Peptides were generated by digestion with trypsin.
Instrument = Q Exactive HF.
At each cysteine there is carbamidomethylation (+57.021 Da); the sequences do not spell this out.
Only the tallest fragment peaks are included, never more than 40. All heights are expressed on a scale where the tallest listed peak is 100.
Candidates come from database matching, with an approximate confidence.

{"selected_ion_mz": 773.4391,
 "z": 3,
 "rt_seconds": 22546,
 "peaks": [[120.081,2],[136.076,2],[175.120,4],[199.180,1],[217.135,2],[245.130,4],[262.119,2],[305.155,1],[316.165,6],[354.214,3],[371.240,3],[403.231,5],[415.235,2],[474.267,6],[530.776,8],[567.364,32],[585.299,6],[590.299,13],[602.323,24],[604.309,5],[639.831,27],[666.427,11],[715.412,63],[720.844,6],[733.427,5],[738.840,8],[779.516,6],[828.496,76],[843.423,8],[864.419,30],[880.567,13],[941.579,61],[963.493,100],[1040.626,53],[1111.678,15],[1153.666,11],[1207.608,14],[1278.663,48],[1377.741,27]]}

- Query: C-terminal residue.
  Arginine, written R.

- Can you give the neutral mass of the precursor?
  First m/z − 1.00728, then × 3: 2317.295 Da.

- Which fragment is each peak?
  * 120.081 = immonium F
* 175.120 = y1
* 217.135 = int PF-CO
* 245.130 = int PF
* 316.165 = int PFA
* 403.231 = y3
* 415.235 = int VPFA
* 474.267 = y4
* 530.776 = b10²⁺
* 585.299 = y5-NH3
* 602.323 = y5
* 604.309 = b11²⁺
* 639.831 = b12²⁺
* 715.412 = y6
* 828.496 = y7
* 864.419 = b8
* 941.579 = y8
* 963.493 = b9
* 1111.678 = y10
* 1207.608 = b11
* 1278.663 = b12

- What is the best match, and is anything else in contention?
  LDDLAHAQVPFAVILIQALDR (very strong)
Probably co-isolated: FNIDILCQYICTLVPVPVR (3+), giving b2 262.119, y3 371.240, y5 567.364, y6 666.427, y7 779.516, y8 880.567